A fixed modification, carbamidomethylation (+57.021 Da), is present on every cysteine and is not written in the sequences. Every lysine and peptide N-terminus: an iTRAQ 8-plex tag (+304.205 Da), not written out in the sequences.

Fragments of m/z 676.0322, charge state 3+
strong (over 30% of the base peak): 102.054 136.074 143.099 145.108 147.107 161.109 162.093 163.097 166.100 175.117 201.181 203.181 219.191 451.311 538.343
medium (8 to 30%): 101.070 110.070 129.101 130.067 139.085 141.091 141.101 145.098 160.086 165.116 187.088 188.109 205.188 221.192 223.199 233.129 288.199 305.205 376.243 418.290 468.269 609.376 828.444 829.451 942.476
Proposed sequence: YFVNNPGTGYASK (0.90)
Matched intensity: 23%
Bond coverage: 6 of 12
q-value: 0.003
Protein: Accessory gland protein Acp76A (Acp76A, Q9VVW1)
Species: Drosophila melanogaster
Fragment ions:
136.074	imm(Y)
305.205	tag ion
451.311	y1
468.269	b1
538.343	y2
609.376	y3
828.444	b4
942.476	b5

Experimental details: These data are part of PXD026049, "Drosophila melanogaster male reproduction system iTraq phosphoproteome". The specimen is from Drosophila melanogaster. Experimental condition: material: male reproductive system (testis, accessory gland, ejaculatory duct, ejaculatory bulb); extract: TiO2 phosphopeptide enrichment; mixed conditions: Wolbachia wMel-infected and uninfected males, 3 replicates each. The protein sample was treated with trypsin for digestion. Mass spectrometer: Q Exactive HF. Fragmentation method: HCD.